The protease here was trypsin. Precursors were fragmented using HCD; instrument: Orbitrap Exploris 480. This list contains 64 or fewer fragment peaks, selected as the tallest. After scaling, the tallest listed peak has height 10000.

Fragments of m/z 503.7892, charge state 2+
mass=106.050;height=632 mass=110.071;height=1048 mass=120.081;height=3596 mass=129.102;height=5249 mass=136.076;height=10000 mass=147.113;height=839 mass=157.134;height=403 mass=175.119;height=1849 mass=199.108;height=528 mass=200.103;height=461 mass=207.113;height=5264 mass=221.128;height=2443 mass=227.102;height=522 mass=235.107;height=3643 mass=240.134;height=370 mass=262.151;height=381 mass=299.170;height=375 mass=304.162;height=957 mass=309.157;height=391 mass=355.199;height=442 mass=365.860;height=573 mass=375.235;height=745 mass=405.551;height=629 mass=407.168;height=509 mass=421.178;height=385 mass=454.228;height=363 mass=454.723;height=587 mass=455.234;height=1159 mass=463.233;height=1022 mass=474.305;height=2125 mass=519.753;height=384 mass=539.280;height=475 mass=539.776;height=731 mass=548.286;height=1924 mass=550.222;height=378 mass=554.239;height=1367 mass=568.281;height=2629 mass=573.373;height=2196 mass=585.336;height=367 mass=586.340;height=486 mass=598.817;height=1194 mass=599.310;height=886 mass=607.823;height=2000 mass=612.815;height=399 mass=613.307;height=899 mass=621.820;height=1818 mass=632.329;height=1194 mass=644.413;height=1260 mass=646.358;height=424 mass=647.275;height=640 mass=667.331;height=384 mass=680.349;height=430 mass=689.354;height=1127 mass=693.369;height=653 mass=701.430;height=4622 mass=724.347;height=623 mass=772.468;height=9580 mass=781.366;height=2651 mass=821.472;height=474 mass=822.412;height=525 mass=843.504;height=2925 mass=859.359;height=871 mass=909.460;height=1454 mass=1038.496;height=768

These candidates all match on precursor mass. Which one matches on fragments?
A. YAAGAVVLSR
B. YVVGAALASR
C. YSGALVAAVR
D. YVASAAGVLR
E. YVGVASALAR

Result: A, YAAGAVVLSR. Number of matched b and y ions: 10 for A, 3 for B, 2 for C, 2 for D and 2 for E.

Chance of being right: 0.99
Identified fragments:
136.076  Y immonium
175.119  y1
200.103  internal-AAG
207.113  a2
235.107  b2
262.151  y2
299.170  internal-AGAV
375.235  y3
474.305  y4
573.373  y5
644.413  y6
701.430  y7
772.468  y8
843.504  y9
Likely also present: TFKPEKGGLFCER, charge 3, m/z 504.59; its peaks: y2 304.162, y3 407.168, y4 554.239, y6 724.347, y7 781.366, y8 909.460